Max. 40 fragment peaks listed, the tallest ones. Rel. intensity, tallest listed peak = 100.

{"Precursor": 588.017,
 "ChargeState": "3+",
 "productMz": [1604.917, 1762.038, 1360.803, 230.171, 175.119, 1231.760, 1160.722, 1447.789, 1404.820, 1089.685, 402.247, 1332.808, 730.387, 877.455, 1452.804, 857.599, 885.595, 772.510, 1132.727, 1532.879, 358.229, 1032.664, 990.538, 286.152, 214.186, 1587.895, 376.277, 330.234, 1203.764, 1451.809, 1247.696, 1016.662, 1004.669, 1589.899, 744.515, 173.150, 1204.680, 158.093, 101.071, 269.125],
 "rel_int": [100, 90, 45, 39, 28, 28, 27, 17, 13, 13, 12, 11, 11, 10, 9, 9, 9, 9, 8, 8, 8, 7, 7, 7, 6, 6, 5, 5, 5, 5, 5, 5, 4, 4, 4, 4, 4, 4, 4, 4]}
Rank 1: [TMT6plex]-QGK[TMT6plex]LFGAAEVQR
Certainty: confident, 99%
Elemental formula: C73[13C]8H134N20[15N]2O21 | Theoretical neutral mass: 1761.0303 Da | Explained intensity: 70% | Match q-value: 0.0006 | Protein match: Spectrin alpha chain, non-erythrocytic 1 (SPTAN1, Q13813) | Residues: 248-259 | Species: Homo sapiens | Neutral mass: 1761.029 Da
Identified fragments: 101.071 is immonium Q | 158.093 is y1-NH3 | 175.119 is y1 | 230.171 is whole tag | 286.152 is y2-NH3 | 330.234 is a1 | 358.229 is b1 | 402.247 is y3 | 730.387 is y7 | 744.515 is a3 | 772.510 is b3 | 857.599 is a4 | 877.455 is y8 | 885.595 is b4 | 990.538 is y9 | 1004.669 is a5 | 1032.664 is b5 | 1089.685 is b6 | 1132.727 is a7 | 1160.722 is b7 | 1203.764 is a8 | 1231.760 is b8 | 1332.808 is a9 | 1360.803 is b9 | 1404.820 is y11 | 1762.038 is precursor

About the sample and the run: Species sampled: Homo sapiens. Conditions of this sample: strain: iPSC line with NKX2-1 GFP and SFTPC tdTomato reporters; material: iPSC-derived alveolar epithelial type 2 cells; genotype: doxycycline-inducible KRAS G12D in AAVS1; extract: whole proteome; tmt mix: doxycycline vs vehicle. Digestion was done with trypsin. Spectrometer: Q Exactive HF-X. Charge deconvolution was applied to those fragments whose charge was readable.